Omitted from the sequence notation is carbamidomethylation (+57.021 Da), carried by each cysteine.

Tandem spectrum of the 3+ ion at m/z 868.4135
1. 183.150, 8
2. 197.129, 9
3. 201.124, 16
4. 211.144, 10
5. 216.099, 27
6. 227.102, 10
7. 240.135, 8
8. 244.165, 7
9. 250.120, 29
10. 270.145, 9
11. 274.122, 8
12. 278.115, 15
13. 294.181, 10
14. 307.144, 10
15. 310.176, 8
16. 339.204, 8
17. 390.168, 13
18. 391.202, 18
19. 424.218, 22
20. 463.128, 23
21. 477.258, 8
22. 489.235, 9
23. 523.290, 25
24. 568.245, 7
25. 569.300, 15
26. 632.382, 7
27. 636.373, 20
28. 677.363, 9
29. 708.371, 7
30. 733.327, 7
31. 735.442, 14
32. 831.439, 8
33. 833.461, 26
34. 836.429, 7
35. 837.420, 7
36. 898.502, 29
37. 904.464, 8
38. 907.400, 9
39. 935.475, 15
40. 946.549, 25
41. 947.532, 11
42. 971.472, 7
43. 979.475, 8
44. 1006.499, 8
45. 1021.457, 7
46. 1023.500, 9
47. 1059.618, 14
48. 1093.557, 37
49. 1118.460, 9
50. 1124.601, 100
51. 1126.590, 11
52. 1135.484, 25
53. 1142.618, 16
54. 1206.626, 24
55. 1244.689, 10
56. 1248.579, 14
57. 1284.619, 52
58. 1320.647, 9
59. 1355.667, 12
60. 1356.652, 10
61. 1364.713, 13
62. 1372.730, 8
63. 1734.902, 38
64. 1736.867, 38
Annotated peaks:
310.176: y2 +YK
424.218: y3 +N
523.290: y4 +V
636.373: y5 +I
735.442: y6 +V
898.502: y7 +Y
1124.601: y9 +PE
1284.619: y10 +C
1355.667: y11 +A
278.115: b2 +NY
391.202: b3 +L
907.400: b7
1021.457: b8 +N
1135.484: b9 +N
1248.579: b10 +L
1118.460: b9-17
250.120: a2
390.168: internal PEY
489.235: internal PEYV
Match: NYLCDLQNNLACPEYVIVNYK - 0.99
Mods: only the fixed ones; Elemental formula: C115H175N29O36S2; Explained intensity: 42%; Backbone bonds with an ion: 14 of 20; From protein: Mucin 5.1, oligomeric mucus/gel-forming (muc5.1, X1WBL9); Species: Danio rerio

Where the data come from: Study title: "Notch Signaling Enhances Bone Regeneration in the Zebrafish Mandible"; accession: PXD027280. The analysed material came from Danio rerio. Digested with trypsin. Mass spectrometer: Q Exactive HF. Processing: isotope clusters collapsed and converted to charge 1; other peaks left as measured.